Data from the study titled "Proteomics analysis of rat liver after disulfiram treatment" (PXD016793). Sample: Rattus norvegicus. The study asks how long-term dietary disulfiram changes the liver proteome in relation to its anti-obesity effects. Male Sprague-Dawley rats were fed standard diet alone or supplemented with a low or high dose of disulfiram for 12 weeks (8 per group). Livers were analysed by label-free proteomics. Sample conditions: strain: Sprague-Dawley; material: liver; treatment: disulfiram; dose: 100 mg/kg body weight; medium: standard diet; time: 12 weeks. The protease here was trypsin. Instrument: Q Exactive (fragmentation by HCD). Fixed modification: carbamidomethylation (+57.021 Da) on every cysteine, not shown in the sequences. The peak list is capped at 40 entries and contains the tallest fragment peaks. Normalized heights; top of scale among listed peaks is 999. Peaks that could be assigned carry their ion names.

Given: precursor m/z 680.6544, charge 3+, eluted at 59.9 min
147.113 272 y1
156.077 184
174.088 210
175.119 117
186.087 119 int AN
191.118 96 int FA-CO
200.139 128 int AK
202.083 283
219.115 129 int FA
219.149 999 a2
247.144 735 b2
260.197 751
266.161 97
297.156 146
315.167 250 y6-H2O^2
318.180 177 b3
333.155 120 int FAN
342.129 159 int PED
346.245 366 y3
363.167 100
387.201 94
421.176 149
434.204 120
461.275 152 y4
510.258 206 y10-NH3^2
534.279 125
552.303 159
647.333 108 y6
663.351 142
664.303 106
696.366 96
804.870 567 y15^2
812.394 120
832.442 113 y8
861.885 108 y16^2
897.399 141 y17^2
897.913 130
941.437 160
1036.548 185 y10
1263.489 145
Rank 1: VFANPEDCAGFGKGEN(+0.98)AKK, 98%
PTMs: deamidation on N16
Calculated monoisotopic mass: 2038.9418 Da
Error: -0.2 ppm
Share of listed intensity explained: 60%
Bond coverage: 9 of 18
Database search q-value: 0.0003
Taxon: Rattus norvegicus
Order not fixed by the main ion series: V1-F2, P5-A9, G10-F11, G12-K13, G14-E15, A17-K18